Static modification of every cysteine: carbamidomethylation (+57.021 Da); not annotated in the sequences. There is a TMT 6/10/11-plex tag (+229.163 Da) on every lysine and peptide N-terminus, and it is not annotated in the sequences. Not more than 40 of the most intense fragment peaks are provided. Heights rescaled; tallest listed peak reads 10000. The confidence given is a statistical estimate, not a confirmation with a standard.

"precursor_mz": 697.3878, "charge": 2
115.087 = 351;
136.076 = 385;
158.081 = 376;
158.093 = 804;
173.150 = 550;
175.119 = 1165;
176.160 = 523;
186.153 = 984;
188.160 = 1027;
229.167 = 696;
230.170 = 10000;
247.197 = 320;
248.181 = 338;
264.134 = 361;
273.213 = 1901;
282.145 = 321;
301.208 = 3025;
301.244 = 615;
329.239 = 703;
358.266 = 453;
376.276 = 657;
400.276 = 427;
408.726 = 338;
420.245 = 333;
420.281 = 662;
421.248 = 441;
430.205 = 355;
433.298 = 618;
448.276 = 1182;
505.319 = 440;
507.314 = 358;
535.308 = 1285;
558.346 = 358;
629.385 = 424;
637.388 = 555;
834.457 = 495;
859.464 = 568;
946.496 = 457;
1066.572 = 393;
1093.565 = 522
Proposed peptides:
* AFSPTTINTGR (99%)
Chemical formula: C58[13C]4H101N16[15N]O19
Theoretical neutral mass: 1392.7564 Da
Precursor error: +3.3 ppm
Cleavages seen: 5 of 10
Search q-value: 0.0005
Protein match: Translocon Sec61/SecY plug domain-containing protein (EMIHUDRAFT_457349, R1CUC6)
Location: 200-210
Organism: Emiliania huxleyi
Observed mass: 1392.761 Da
Order not shown by the fragments: P4-T6, I7-G10
Annotated peaks:
| m/z | ion |
|---|---|
| 158.09 | y1-NH3 |
| 175.12 | y1 |
| 230.17 | intact tag |
| 273.21 | a1 |
| 301.21 | b1 |
| 420.28 | a2 |
| 430.21 | y4-NH3 |
| 448.28 | b2 |
| 507.31 | a3 |
| 535.31 | b3 |
| 834.46 | b6 |
| 859.46 | y8 |
| 946.50 | y9 |
| 1093.57 | y10 |
Further peaks fit a co-eluting peptide: VTQAEGFGK/2 at m/z 697.91, with y1 376.28, y2 433.30, b3 558.35, b4 629.39, y4 637.39, y8 1066.57

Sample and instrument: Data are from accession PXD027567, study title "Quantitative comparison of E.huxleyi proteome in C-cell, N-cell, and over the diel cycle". Sample organism: Emiliania huxleyi. Protease used: trypsin. Precursors were fragmented using HCD; instrument: Q Exactive HF.